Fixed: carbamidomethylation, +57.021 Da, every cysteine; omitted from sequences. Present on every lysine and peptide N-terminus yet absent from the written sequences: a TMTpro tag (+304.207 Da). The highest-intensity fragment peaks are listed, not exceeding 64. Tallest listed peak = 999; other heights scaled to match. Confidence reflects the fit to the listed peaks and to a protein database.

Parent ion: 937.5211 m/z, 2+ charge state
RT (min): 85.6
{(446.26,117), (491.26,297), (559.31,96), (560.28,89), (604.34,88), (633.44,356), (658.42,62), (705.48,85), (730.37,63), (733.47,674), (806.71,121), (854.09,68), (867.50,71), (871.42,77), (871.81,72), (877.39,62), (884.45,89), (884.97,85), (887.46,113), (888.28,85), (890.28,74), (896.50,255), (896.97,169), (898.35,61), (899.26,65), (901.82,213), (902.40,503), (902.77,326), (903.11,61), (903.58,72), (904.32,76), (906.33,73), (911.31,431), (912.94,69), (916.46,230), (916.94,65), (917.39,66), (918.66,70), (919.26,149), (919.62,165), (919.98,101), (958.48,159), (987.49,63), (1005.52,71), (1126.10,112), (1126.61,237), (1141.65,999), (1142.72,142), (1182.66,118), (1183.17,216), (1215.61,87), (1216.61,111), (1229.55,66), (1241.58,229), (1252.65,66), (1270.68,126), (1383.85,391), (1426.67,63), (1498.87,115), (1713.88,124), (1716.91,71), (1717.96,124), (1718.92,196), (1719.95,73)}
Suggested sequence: ADLEPGAPADFVLVR (0.99)
Formula: C79[13C]7H137N19[15N]2O25
Monoisotopic mass: 1873.0270 Da
Error: +0.3 ppm
Matched intensity: 44%
Neutral mass: 1873.028 Da
Order taken from the database: P5-G6, P8-A9, F11-R15
Peak assignments:
491.26  b2+
604.34  b3+
633.44  y5+
705.48  a4+
730.37  y6-H2O+
733.47  b4+
887.46  b6+
916.46  y8+
958.48  b7+
987.49  y9+
1126.61  b9+
1141.65  y11+
1142.72  y11+ iso1
1241.58  b10+
1252.65  y12-H2O+
1270.68  y12+
1383.85  y13+
1498.87  y14+

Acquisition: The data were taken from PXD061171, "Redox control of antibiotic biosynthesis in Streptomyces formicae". The biological source of the sample is Streptomyces formicae. The sample: material: whole-cell biomass; medium: SFM agar; time: 5 days growth. Digest: trypsin. Which instrument and fragmentation? Orbitrap Eclipse and CID. The fragment scans are low resolution (about ±0.5 m/z).